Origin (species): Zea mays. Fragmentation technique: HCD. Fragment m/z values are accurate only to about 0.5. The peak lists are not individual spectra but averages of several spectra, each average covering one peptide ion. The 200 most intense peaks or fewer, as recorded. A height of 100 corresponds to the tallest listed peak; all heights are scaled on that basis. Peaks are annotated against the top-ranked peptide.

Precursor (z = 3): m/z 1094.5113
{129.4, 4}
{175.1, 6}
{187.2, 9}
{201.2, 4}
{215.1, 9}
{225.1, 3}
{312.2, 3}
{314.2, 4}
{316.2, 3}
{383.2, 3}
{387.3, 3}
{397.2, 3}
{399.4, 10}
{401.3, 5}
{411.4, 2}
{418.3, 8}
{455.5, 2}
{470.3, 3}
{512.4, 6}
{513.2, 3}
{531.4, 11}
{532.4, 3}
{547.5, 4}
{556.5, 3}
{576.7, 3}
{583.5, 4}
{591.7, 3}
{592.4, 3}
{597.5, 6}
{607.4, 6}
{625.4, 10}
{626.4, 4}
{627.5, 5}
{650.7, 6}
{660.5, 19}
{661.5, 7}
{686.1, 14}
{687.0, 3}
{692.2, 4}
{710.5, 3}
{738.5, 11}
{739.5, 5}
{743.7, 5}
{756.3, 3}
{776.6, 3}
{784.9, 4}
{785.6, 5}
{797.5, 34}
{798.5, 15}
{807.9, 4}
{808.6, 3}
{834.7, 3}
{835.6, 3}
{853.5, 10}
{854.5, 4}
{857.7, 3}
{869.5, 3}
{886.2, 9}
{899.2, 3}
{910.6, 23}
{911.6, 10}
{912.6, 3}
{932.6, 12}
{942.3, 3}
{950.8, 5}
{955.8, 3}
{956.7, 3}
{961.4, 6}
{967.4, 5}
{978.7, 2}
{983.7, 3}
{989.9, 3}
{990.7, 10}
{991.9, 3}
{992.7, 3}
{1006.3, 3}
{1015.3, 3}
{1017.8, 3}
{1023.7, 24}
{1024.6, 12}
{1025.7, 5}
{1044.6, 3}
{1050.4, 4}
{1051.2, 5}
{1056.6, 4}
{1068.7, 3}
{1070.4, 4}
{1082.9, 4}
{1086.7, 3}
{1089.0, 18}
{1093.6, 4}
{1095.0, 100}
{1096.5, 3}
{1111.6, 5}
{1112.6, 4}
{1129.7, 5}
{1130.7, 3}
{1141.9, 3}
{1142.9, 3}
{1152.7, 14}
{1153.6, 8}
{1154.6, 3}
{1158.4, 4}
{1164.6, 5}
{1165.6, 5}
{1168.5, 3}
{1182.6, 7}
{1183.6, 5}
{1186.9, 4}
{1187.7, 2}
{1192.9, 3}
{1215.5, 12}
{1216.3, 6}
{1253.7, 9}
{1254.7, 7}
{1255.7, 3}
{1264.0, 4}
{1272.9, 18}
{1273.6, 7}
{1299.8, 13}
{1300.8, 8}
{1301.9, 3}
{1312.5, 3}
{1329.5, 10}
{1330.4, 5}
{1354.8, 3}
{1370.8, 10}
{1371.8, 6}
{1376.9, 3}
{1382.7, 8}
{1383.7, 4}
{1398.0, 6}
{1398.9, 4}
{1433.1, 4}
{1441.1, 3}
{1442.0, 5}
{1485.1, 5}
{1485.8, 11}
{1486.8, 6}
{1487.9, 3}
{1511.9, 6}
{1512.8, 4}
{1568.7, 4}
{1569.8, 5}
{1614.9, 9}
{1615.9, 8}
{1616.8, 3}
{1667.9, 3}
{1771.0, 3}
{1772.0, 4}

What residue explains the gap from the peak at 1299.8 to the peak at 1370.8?
The residue matching the gap of 71.0 is alanine (A), residue mass 71.0.

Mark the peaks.
y1 +R = 175.1, y3 +NE = 418.3, y4 +I = 531.4, y5 +E = 660.5, y6 +H = 797.5, y6^2 = 399.4, y7 +L = 910.6, y8 +L = 1023.7, y8^2 = 512.4, y9 +E = 1152.7, y10 +F = 1299.8, y10^2 = 650.7, y11 +A = 1370.8, y11^2 = 686.1, y12 +D = 1485.8, y12^2 = 743.7, y13 +E = 1614.9, y14^2 +V = 857.7, y15 +G = 1771.0, y15^2 = 886.2, y16^2 +E = 950.8, y17^2 +E = 1015.3, y20^2 +SAA = 1129.7, y21^2 +G = 1158.4, y23^2 +GG = 1215.5, y24^2 +D = 1272.9, y25^2 +L = 1329.5, y26^2 +H = 1398.0, y26^3 = 932.6, y27^2 +S = 1441.1, y28^2 +S = 1485.1, b2 +DV = 215.1, b3 +V = 314.2, b4 +S = 401.3, b6 +SH = 625.4, b7 +L = 738.5, b8 +D = 853.5, b12 = 1111.6, b12^2 = 556.5, b13 +A = 1182.6, b14 +A = 1253.7, b14^2 = 627.5, b15 +E = 1382.7, b15^2 = 692.2, b16 +E = 1511.9, b16^2 = 756.3, b17 +G = 1568.7, b17^2 = 784.9, b18 +V = 1667.9, b18^2 = 834.7, b19^2 +E = 899.2, b5-18 = 470.3, b6-18 = 607.4, b13-18 = 1164.6, a2 = 187.2, a7 = 710.5, p-18^3 = 1089.0, y4+i = 532.4, b6+i = 626.4, y5+i = 661.5, b7+i = 739.5, y6+i = 798.5, b8+i = 854.5, y7+i = 911.6, b12+i = 1112.6, y9+i = 1153.6, b13+i = 1183.6, b14+i = 1254.7, y10+i = 1300.8, y11+i = 1371.8, b15+i = 1383.7, y12+i = 1486.8, b16+i = 1512.8, b17+i = 1569.8, y13+i = 1615.9, y15+i = 1772.0

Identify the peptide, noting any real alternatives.
1) DVVSSHLDGGGSAAEEGVEDAFELLHEINER: almost certain

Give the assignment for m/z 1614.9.
The peak at m/z 1614.9 is y13: the last 13 residues (EDAFELLHEINER), charge 1+.

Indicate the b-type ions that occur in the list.
b2, b3, b4, b6, b7, b8, b12, b13, b14, b15, b16, b17, b18 and b19.